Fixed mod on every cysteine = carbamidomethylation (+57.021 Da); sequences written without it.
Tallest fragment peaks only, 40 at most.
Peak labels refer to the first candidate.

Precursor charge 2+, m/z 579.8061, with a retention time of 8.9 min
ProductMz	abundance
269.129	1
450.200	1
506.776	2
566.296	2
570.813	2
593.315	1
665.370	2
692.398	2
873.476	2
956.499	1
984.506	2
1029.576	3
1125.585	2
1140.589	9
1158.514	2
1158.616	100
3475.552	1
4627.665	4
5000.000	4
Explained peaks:
269.129,b2-NH3
450.200,y3-NH3
506.776,y8-NH3^2
566.296,y4
570.813,precursor-H2O^2
593.315,b5
665.370,y5
692.398,b6
873.476,y7
984.506,b8
1029.576,y8
1158.616,precursor
Assignment: ERAHVVYER
ID confidence: 90%
Error: +3.0 ppm; Neutral mass: 1157.598 Da

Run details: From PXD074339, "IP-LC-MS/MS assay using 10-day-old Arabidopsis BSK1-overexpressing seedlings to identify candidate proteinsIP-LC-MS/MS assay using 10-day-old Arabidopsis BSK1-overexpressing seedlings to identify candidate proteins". Sampled organism(s): Arabidopsis thaliana. The sample: material: seedlings; time: 10 days; extract: anti-GFP immunoprecipitation. The peptides come from proteins digested with trypsin. Instrument: timsTOF Pro, CID.